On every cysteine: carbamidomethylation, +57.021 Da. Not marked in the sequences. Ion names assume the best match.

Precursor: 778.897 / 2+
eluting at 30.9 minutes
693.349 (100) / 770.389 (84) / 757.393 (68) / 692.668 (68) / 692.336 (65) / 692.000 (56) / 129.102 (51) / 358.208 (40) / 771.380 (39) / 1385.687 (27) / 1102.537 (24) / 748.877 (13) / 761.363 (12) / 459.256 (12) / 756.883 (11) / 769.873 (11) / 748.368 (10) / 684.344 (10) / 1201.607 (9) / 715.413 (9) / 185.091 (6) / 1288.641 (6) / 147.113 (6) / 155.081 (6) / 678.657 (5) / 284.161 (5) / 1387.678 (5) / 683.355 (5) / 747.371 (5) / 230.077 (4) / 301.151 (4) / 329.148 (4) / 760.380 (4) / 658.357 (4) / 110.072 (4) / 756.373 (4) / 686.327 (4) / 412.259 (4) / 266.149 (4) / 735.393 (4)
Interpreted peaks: y1 at 147.113; y3 at 358.208; y4 at 459.256; y6 at 658.357; y10 at 1102.537; y11 at 1201.607; y12 at 1288.641; y13 at 1385.687; y13++ at 693.349; y1-H2O at 129.102; y13-H2O++ at 684.344; precursor-NH3++ at 770.389; internal PSV-H2O at 266.149; internal PSV at 284.161; internal QAT at 301.151
ID: (carb)-KPSVSEEVQATPNK - probable, 90%; else K(carb)PSVSEEVQATPNK - outside chance, 5%
Modified residues: carbamylation on the N-terminus | Formula: C65H109N19O25 | Theoretical neutral mass: 1555.7842 Da | Matched intensity: 48% | Backbone bonds with an ion: 8 of 13 | Taxon: Homo sapiens | Neutral mass: 1555.779 Da | Residues the ladder does not order: S5-V8, Q9-A10, P12-N13

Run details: Sample: Homo sapiens. Sample details: strain: U2OS; treatment: hydroxyurea; time: 2 h; extract: His10-SUMO-2 conjugate purification (denaturing). Enzyme: trypsin. Acquired with HCD fragmentation.